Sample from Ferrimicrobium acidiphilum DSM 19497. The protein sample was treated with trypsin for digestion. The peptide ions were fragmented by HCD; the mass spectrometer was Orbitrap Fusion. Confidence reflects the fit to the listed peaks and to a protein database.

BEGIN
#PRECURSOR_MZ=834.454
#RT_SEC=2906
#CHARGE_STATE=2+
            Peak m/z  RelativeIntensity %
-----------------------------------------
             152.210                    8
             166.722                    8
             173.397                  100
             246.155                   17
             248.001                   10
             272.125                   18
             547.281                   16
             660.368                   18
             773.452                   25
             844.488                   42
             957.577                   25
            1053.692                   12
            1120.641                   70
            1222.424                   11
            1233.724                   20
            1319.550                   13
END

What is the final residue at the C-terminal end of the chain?
R, that is, arginine.

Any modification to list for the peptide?
None.

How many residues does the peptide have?
Residue count: 15.

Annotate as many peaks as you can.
[(246.155, "y2"), (547.281, "y5"), (660.368, "y6"), (773.452, "y7"), (844.488, "y8"), (957.577, "y9"), (1120.641, "y10"), (1233.724, "y11"), (272.125, "b3")]

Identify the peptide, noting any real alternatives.
1. AAEYIYLALLVSDAR: 0.99